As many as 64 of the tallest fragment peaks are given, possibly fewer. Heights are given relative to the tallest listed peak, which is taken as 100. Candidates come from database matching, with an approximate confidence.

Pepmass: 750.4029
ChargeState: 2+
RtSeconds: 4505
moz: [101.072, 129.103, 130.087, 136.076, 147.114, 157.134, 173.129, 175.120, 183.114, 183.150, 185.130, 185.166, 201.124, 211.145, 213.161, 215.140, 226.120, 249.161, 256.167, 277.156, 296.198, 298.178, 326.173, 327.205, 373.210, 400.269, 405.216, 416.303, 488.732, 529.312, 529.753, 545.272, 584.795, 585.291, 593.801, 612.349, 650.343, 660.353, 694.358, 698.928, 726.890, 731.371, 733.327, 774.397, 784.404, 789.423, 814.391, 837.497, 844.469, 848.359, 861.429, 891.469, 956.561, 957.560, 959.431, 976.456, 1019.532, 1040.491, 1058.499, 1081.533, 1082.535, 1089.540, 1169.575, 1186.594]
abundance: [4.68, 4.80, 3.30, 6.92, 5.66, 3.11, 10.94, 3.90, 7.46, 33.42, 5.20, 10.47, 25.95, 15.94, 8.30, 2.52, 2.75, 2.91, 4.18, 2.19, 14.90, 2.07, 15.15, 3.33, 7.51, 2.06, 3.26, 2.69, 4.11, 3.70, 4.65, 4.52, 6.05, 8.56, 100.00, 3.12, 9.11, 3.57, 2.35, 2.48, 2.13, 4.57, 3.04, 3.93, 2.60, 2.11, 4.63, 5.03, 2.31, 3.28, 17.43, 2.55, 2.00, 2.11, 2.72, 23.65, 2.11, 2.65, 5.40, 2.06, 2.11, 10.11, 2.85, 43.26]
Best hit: ISIPLDSNMRPEK (prob. 0.99)
Modified residues: none; Elemental formula: C64H110N18O21S; Matched intensity: 75%; Protein's organism: Homo sapiens; Order not fixed by the main ion series: I1-S2, P11-E12
Assigned peaks:
ion	m/z
y1-H2O	129.103
y1-NH3	130.087
y1	147.114
a2	173.129
b2-H2O	183.114
internal IP-CO	183.150
b2	201.124
internal IP	211.145
b3-H2O	296.198
internal SIP	298.178
internal PLD	326.173
y3	373.210
y8++	488.732
y4	529.312
y9++	545.272
y10-H2O++	584.795
y10-NH3++	585.291
y10++	593.801
y11++	650.343
y5	660.353
y6	774.397
y7	861.429
y8-NH3	959.431
y8	976.456
y9	1089.540
y10-NH3	1169.575
y10	1186.594

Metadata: The sample comes from Homo sapiens. Experimental condition: method: Q Exactive, LC-MS/MS. The peptides result from digestion with trypsin. Ions fragmented via HCD.